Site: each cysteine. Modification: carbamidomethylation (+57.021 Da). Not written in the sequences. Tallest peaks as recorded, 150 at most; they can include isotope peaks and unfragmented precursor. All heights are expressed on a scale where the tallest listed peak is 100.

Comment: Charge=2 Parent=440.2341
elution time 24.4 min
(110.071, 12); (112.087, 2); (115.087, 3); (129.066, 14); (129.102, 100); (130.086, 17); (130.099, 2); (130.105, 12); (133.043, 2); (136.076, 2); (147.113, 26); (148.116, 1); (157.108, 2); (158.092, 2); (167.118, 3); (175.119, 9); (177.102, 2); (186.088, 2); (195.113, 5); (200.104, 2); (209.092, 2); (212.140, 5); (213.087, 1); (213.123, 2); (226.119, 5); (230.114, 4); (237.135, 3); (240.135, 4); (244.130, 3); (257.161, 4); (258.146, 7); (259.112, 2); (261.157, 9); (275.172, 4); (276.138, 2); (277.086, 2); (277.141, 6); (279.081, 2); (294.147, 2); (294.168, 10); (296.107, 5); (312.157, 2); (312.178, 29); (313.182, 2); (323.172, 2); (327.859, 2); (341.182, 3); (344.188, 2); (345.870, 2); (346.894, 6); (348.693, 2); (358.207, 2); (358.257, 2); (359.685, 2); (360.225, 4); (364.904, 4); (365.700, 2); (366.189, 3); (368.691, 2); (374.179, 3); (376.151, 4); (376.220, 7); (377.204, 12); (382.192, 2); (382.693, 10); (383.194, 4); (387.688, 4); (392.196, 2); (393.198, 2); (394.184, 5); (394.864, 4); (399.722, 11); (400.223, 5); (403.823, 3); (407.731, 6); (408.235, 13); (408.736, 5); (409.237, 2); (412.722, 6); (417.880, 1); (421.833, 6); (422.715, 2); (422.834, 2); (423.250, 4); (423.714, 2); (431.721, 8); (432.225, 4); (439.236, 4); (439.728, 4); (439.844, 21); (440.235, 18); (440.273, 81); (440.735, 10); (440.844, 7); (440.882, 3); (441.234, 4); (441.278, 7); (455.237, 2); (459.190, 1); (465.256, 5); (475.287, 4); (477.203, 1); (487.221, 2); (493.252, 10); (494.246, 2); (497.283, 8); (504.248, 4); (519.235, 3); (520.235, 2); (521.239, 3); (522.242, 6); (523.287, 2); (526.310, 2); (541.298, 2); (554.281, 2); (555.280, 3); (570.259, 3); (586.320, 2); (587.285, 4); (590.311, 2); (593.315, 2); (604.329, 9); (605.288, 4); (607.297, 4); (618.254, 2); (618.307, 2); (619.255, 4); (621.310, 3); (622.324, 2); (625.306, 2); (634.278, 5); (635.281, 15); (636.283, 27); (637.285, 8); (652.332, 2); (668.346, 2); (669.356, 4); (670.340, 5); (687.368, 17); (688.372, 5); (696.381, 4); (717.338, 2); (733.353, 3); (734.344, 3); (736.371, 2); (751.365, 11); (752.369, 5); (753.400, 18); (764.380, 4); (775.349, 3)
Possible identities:
1) KM(+15.99)EVTQK, probability 99%
Chemical formula: C36H66N10O13S; Theoretical neutral mass: 878.4532 Da; Intensity explained: 36%; Backbone bonds with an ion: 6 of 6; Measured neutral mass: 878.454 Da; Termini: one end was not made by the enzyme
Fragment assignments: 129.102: y1-H2O, 147.113: y1, 440.235: parent^2, 687.368: y6-CH4SO, 130.086: y1-NH3, 408.235: parent-CH4SO^2, 130.105: y1-H2O 13C, 751.365: y6, 440.735: parent^2 13C, 604.329: y5, 431.721: parent-NH3^2, 376.220: y3, 258.146: y2-NH3, 688.372: y6-CH4SO 13C, 212.140: b2-CH4SO, 752.369: y6 13C, 408.736: parent-CH4SO^2 13C, 475.287: y4, 441.234: parent^2 13C2, 587.285: b5-H2O, 669.356: b6-CH4SO, 432.225: parent-NH3^2 13C, 504.248: b4, 257.161: y2-H2O, 275.172: y2, 734.344: y6-NH3, 733.353: b6, 341.182: b3-CH4SO, 541.298: b5-CH4SO, 409.237: parent-CH4SO^2 13C2, 586.320: y5-H2O, 259.112: b2-NH3, 276.138: b2, 294.147: b5-H2O^2, 487.221: b4-NH3, 358.207: y3-H2O, 148.116: y1 13C

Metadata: Proteolytic enzyme: trypsin. Instrument and fragmentation method: Orbitrap Exploris 480, HCD.